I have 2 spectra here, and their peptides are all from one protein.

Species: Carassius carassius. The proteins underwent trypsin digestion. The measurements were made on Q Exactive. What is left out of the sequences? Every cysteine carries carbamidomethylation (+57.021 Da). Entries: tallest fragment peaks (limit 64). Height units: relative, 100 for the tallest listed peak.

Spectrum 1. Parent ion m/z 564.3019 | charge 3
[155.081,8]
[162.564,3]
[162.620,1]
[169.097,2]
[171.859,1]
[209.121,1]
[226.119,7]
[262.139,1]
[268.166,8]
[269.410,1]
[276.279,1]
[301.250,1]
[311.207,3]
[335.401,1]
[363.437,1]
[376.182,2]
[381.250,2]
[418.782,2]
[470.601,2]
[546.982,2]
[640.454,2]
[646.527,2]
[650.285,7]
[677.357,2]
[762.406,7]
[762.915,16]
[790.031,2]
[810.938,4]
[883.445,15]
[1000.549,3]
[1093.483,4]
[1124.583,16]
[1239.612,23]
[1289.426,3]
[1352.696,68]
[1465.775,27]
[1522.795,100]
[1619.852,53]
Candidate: APGLLDQIGRFFGGDK (99%)
Peak annotations: 262.139 [y2], 376.182 [y4], 883.445 [y8], 1124.583 [y10], 1239.612 [y11], 1352.696 [y12], 1465.775 [y13], 1522.795 [y14], 1619.852 [y15], 169.097 [b2], 226.119 [b3], 677.357 [b7-H2O], 155.081 [int PG], 268.166 [int PGL], 381.250 [int PGLL]

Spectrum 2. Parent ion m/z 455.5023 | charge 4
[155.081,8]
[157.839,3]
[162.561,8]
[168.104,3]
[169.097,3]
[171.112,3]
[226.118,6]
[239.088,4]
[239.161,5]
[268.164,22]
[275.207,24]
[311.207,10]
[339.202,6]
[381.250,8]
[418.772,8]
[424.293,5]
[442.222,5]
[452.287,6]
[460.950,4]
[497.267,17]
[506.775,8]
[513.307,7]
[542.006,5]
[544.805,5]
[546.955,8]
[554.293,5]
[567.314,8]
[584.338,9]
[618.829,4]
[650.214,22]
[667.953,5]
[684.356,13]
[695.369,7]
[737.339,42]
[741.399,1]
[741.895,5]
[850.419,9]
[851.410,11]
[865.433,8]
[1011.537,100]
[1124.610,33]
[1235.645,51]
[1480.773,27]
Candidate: APGLLDQIGRFFGGDKK (98%)
Peak annotations: 275.207 [y2], 1011.537 [y9], 1124.610 [y10], 684.356 [y12++], 1480.773 [y13], 169.097 [b2], 226.118 [b3], 339.202 [b4], 452.287 [b5], 567.314 [b6], 695.369 [b7], 497.267 [y9-H2O++], 554.293 [y10-NH3++], 1235.645 [y11-NH3], 311.207 [a4], 424.293 [a5], 155.081 [int PG], 171.112 [int GL], 268.164 [int PGL], 381.250 [int PGLL]

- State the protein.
  Myelin basic protein (LOC113062336, A0A6P6LTU6, Carassius auratus).

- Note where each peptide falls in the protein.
  APGLLDQIGRFFGGDK (20-35), APGLLDQIGRFFGGDKK (20-36).

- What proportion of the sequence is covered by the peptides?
  14%, that is 17 of 125 residues.